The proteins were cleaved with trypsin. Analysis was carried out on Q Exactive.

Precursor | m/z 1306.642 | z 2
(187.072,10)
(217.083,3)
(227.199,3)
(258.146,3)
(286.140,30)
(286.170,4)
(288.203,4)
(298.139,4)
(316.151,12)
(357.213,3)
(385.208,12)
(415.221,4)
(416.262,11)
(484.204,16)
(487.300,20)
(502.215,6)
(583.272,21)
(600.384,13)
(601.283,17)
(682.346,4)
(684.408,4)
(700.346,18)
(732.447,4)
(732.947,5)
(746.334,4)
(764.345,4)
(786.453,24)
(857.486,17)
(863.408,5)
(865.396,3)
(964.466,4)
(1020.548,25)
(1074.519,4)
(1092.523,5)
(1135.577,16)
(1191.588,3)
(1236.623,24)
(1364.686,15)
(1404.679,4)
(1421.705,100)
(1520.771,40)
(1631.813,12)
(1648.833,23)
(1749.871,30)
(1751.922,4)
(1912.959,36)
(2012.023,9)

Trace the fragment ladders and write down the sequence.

With m/z 1306.642 and charge 2+, the precursor has a neutral mass of 2611.269 Da.

y series (read from the C-terminus; start 19.018, water plus a proton):
y2 288.203: +269.185 = possibly L/I + R
y3 416.262: +128.059 = Q
y4 487.300: +71.038 = A
y5 600.384: +113.084 = L/I
y ion 786.453: +186.069 = possibly W, or A + D, or E + G
y ion 857.486: +71.033 = A
y ion 1020.548: +163.062 = Y
y ion 1135.577: +115.029 = D
y ion 1236.623: +101.046 = T
y ion 1364.686: +128.063 = Q
y ion 1421.705: +57.019 = G
y ion 1520.771: +99.066 = V
y ion 1648.833: +128.062 = Q
y ion 1749.871: +101.038 = T
What remains between the final y ion and the whole peptide (MH+)? 862.41 = a gap (residues unknown)

b series, reading in from the N-terminus, initial value a proton (1.007):
b ion 187.072: +186.065 = possibly W, or A + D, or E + G
b ion 286.140: +99.068 = V
b ion 385.208: +99.068 = V
b ion 601.283: +216.075 = possibly D + T, or E + S
b ion 700.346: +99.063 = V
b ion 863.408: +163.062 = Y
b ion 964.466: +101.058 = T
b ion 1092.523: +128.057 = Q
b ion 1191.588: +99.065 = V

Reading, N- to C-terminus: [gap 186.065]VV[gap 216.075]VYTQVGQTDYA[gap 186.069]LAQ[gap 269.185] (unresolved stretches are given as masses). L stands for leucine or isoleucine, which have the same mass.

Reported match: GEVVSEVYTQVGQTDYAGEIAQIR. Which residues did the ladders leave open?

GE accounts for the 186.065 gap (calc. 186.064).
SE accounts for the 216.075 gap (calc. 216.075).
GE accounts for the 186.069 gap (calc. 186.064).
IR accounts for the 269.185 gap (calc. 269.185).
Calculated mass 2611.277 Da; observed 2611.269 Da.

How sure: very strong, 99%
Peak identities:
1421.705: y13
1520.771: y14
1912.959: y17
286.140: b3
1749.871: y16
1020.548: y9
786.453: y7
1236.623: y11
1648.833: y15
583.272: b6-H2O
487.300: y4
700.346: b7
857.486: y8
601.283: b6
1135.577: y10
1364.686: y12
600.384: y5
1631.813: y15-NH3
316.151: int. VSE
385.208: b4
416.262: y3
187.072: b2
2012.023: y18
863.408: b8
1092.523: b10
682.346: b7-H2O
1404.679: y13-NH3
415.221: int. EVVS
964.466: b9
1074.519: b10-H2O
288.203: y2
298.139: int. VSE-H2O
217.083: int. SE
1191.588: b11
357.213: a4
258.146: a3